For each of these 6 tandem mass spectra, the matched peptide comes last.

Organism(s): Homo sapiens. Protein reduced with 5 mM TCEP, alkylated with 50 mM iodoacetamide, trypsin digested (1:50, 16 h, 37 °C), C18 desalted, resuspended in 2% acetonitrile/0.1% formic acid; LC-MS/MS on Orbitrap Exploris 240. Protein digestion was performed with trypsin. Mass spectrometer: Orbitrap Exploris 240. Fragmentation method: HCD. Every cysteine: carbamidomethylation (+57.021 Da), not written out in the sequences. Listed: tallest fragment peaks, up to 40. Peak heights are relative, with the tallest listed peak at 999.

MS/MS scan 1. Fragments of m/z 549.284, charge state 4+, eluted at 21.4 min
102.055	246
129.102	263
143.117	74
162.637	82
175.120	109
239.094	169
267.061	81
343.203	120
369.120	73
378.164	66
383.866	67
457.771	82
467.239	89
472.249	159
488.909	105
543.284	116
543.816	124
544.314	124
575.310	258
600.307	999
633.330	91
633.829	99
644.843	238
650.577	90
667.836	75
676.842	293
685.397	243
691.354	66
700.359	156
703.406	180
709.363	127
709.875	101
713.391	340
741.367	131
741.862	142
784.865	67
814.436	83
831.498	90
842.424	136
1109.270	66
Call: LRSDAGLESDTAM[Oxidation]KKGETLR, probability 99%
Annotation: 600.307 -> b6 | 713.391 -> b7 | 676.842 -> y12²⁺ | 575.310 -> y5 | 102.055 -> immonium E | 685.397 -> y6-H2O | 644.843 -> y12-CH4SO²⁺ | 703.406 -> y6 | 472.249 -> b4 | 842.424 -> b8 | 741.367 -> y13²⁺ | 709.363 -> y13-CH4SO²⁺ | 343.203 -> y6-H2O²⁺ | 543.284 -> b5 | 175.120 -> y1 | 633.829 -> y11²⁺ 13C | 633.330 -> y11²⁺ | 831.498 -> y7 | 814.436 -> a8 | 667.836 -> y12-H2O²⁺

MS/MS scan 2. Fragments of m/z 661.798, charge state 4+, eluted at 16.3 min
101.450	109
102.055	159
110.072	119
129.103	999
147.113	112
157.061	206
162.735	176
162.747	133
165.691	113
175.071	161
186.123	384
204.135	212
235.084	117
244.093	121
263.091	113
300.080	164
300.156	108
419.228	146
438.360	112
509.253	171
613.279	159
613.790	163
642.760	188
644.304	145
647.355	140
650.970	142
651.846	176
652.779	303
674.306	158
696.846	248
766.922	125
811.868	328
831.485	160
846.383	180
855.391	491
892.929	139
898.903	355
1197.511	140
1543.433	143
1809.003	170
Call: GKAESSNSSSSDDSSEEEEEKLKGK, probability 90%
Annotation: 129.103 -> y1-H2O | 855.391 -> y15²⁺ | 186.123 -> b2 | 898.903 -> y16²⁺ | 811.868 -> y14²⁺ | 696.846 -> y12²⁺ | 204.135 -> y2 | 846.383 -> y15-H2O²⁺ | 831.485 -> y7 | 102.055 -> immonium E | 674.306 -> b7 | 147.113 -> y1

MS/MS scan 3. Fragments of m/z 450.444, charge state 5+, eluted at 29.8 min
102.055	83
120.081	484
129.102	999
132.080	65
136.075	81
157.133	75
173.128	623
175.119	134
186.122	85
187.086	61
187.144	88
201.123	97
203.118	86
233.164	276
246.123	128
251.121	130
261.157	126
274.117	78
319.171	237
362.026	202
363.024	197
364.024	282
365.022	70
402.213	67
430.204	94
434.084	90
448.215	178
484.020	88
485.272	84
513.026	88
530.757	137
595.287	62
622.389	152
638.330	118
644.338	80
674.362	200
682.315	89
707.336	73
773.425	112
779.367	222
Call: SLDGKAIKVEQATKPSFESGR, probability 90%
Annotation: 173.128 -> a2 | 120.081 -> immonium F | 319.171 -> y3 | 779.367 -> y7 | 448.215 -> y4 | 175.119 -> y1 | 201.123 -> b2 | 430.204 -> y4-H2O | 682.315 -> y6 | 485.272 -> int KVEQ | 102.055 -> immonium E | 595.287 -> y5

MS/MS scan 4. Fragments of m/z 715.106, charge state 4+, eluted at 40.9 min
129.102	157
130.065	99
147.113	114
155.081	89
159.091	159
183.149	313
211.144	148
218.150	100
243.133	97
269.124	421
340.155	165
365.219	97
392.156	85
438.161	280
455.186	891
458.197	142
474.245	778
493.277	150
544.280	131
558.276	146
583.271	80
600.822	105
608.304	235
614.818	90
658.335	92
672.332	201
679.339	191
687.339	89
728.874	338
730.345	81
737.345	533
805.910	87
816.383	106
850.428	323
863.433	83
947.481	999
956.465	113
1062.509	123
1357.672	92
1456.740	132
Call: ARDDTKEWLIEVPGNADPLEDQFAK, probability 99%
Annotation: 947.481 -> y8 | 455.186 -> int PGNAD | 474.245 -> y8²⁺ | 737.345 -> y6 | 269.124 -> int PGN | 728.874 -> b12²⁺ | 850.428 -> y7 | 183.149 -> int PL-CO | 608.304 -> y5 | 679.339 -> b11²⁺ | 159.091 -> immonium W | 129.102 -> y1-H2O | 493.277 -> y4 | 211.144 -> int PL | 558.276 -> b9²⁺ | 458.197 -> b4 | 1456.740 -> b12 | 1062.509 -> y9 | 147.113 -> y1 | 816.383 -> b7 | 218.150 -> y2 | 243.133 -> int IE | 365.219 -> y3 | 1357.672 -> b11 | 614.818 -> b10²⁺ | 687.339 -> b6 | 155.081 -> int PG | 805.910 -> b14²⁺ | 583.271 -> int PLEDQ

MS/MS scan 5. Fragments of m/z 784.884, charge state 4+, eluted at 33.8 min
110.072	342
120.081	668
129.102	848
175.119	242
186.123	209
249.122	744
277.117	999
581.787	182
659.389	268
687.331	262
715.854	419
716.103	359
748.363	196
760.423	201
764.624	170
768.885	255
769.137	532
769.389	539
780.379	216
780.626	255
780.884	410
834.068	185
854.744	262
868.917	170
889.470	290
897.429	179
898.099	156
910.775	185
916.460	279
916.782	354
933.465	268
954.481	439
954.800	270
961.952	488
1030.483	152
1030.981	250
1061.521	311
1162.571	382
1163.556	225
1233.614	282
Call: FELGKLM[Oxidation]ELHGEGSSSGKATGDETGAKVER, probability 90%
Annotation: 277.117 -> b2 | 249.122 -> a2 | 120.081 -> immonium F | 769.389 -> precursor-CH4SO⁴⁺ 13C2 | 769.137 -> precursor-CH4SO⁴⁺ 13C | 961.952 -> y20²⁺ | 715.854 -> y28⁴⁺ | 1162.571 -> y11 | 716.103 -> y28⁴⁺ 13C | 110.072 -> immonium H | 1061.521 -> y10 | 889.470 -> y8 | 1233.614 -> y12 | 916.460 -> y27³⁺ | 659.389 -> y6 | 687.331 -> y21³⁺ | 854.744 -> y25³⁺ | 768.885 -> precursor-CH4SO⁴⁺ | 780.626 -> precursor-NH3⁴⁺ | 1030.981 -> y21²⁺ 13C | 175.119 -> y1 | 780.379 -> precursor-H2O⁴⁺ | 186.123 -> int GK | 760.423 -> y7 | 581.787 -> y11²⁺ | 897.429 -> y26³⁺ | 868.917 -> y18²⁺ | 1030.483 -> y21²⁺

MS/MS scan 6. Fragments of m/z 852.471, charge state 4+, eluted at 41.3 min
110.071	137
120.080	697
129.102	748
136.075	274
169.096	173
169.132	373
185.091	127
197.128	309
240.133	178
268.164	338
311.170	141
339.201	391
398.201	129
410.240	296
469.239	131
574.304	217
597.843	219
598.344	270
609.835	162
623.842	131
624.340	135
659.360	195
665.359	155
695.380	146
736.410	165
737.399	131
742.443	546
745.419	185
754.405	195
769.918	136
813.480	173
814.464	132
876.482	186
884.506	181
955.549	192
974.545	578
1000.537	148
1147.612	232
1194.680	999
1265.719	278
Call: VKAFLADPSAFVAAAPVAAATTAAPAAAAAPAKVEAK, probability 90%
Annotation: 1194.680 -> y13 | 129.102 -> y1-H2O | 120.080 -> immonium F | 974.545 -> y22²⁺ | 742.443 -> y7 | 339.201 -> int AAPV | 169.132 -> int PV-CO | 268.164 -> int APV | 197.128 -> int PV | 410.240 -> int PVAAA | 1265.719 -> y14 | 598.344 -> y13²⁺ 13C | 1147.612 -> b11 | 597.843 -> y13²⁺ | 574.304 -> b11²⁺ | 659.360 -> b13²⁺ | 955.549 -> y10 | 876.482 -> y20²⁺ | 745.419 -> b7 | 884.506 -> y9 | 240.133 -> int AAP | 169.096 -> int AP | 813.480 -> y8 | 1000.537 -> b10 | 311.170 -> int AAAP | 769.918 -> y17²⁺ | 624.340 -> b12²⁺ 13C | 623.842 -> b12²⁺ | 185.091 -> int PS